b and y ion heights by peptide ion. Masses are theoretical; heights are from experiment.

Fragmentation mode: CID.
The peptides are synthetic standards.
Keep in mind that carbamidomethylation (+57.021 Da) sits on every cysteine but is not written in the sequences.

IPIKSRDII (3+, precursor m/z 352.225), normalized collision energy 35
[211.144, 1] [b2]|[245.186, 2] [y2]|[324.228, 1] [b3]|[405.745, 5] [b7++]|[422.766, 8] [y7++]|[462.287, 5] [b8++]|[471.293, 100] [y8++]

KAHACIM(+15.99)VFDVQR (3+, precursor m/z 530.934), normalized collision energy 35
[175.119, 9] [y1]|[200.139, 1] [b2]|[303.178, 8] [y2]|[332.674, 11] [y5++]|[337.198, 12] [b3]|[341.179, 11] [b6++]|[402.246, 34] [y3]|[408.235, 6] [b4]|
[414.696, 72] [b7++]|[455.726, 25] [y7++]|[464.231, 66] [b8++]|[512.268, 25] [y8++]|[517.273, 77] [y4]|[537.765, 2] [b9++]|[568.266, 8] [b5]|[592.284, 13] [y9++]|
[595.278, 28] [b10++]|[627.802, 12] [y10++]|[644.812, 8] [b11++]|[664.341, 100] [y5]|[681.350, 15] [b6]|[696.332, 15] [y11++]|[708.842, 8] [b12++]|[731.850, 32] [y12++]|
[763.410, 55] [y6]|[828.385, 10] [b7]|[910.445, 12] [y7]|[927.454, 7] [b8]|[1023.529, 2] [y8]

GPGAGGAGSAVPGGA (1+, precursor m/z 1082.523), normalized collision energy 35
[468.220, 2] [b7]|[612.274, 2] [b9]|[683.311, 8] [b10]|[782.379, 100] [b11]|[800.390, 4] [y11]|[879.432, 4] [b12]|[928.448, 2] [y13]|[936.453, 4] [b13]|
[993.475, 6] [b14]